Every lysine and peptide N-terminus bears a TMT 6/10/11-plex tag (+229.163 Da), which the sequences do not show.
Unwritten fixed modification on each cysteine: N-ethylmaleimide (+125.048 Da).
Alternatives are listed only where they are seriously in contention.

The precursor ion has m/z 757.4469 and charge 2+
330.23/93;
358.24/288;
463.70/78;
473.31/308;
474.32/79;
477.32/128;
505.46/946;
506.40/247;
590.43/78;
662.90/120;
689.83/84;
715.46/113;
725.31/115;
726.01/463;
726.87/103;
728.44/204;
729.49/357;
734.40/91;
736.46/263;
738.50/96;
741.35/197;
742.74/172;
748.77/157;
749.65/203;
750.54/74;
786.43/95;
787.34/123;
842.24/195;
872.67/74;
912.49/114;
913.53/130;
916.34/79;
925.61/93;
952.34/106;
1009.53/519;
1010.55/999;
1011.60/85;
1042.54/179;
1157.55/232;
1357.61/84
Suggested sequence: QFPPSPSAPK
Certainty: 0.99
Not ruled out: none close
Elemental formula: C65[13C]8H114N14[15N]2O18
Bonds covered: 5 of 9
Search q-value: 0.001
Protein match: Peroxisomal membrane protein PEX14 (Pex14, Q9R0A0)
Position in protein: 228-237
Peak identities:
473.31  y2+
728.44  y5+
912.49  y7+
1009.53  y8+
505.46  y8++
358.24  b1+
786.43  b5+
330.23  a1+
477.32  a2+
748.77  prec-H2O++
474.32  y2+ M+1

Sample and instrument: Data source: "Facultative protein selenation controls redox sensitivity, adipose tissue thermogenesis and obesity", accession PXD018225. Sample from Mus musculus. Protease used: trypsin. Spectra were acquired by CID fragmentation; the instrument was LTQ Orbitrap Velos. Expect fragment mass errors of up to 0.5 m/z.